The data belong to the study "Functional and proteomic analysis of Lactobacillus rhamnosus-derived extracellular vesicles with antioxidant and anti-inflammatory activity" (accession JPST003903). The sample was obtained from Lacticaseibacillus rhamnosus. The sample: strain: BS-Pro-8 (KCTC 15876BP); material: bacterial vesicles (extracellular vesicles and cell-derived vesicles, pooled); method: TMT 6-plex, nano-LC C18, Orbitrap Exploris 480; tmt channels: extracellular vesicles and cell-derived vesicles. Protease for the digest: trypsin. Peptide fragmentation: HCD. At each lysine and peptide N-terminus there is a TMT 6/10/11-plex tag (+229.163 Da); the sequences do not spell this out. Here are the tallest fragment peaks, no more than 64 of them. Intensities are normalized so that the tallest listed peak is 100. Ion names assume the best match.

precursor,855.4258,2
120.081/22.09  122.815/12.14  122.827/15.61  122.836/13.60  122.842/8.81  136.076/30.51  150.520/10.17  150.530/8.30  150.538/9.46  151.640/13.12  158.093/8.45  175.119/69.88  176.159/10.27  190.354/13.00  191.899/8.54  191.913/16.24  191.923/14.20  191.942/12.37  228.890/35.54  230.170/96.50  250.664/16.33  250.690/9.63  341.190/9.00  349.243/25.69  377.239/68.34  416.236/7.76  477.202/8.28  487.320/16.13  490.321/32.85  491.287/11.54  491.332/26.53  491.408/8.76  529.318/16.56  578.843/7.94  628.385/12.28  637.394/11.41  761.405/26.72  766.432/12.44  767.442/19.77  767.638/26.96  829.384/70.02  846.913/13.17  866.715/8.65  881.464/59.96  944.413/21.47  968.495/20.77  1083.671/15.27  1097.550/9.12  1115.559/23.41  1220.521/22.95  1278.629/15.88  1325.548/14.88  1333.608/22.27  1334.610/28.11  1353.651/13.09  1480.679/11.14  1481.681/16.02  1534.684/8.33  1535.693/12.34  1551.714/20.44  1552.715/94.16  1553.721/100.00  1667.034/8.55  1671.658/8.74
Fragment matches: 120.081 (imm F); 136.076 (imm Y); 158.093 (y(1)-NH3); 175.119 (y(1)); 230.170 (tag ion); 349.243 (a(1)); 377.239 (b(1)); 490.321 (b(2)); 637.394 (b(3)); 766.432 (b(4)); 829.384 (y(6)); 846.913 (p-NH3++); 881.464 (b(5)); 944.413 (y(7)); 968.495 (b(6)); 1097.550 (b(7)-H2O); 1115.559 (b(7)); 1220.521 (y(9)); 1278.629 (b(8)); 1333.608 (y(10)); 1334.610 (y(10) iso1)
Proposed peptide: FLFEDSFYQER (confidence 99%)
Molecular formula: C78[13C]4H113N16[15N]O23; Calculated monoisotopic mass: 1708.8300 Da; Precursor mass error: +4.1 ppm; Matched intensity: 48%; Backbone bonds with an ion: 9 of 10; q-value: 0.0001; Order not fixed by the main ion series: Q9-E10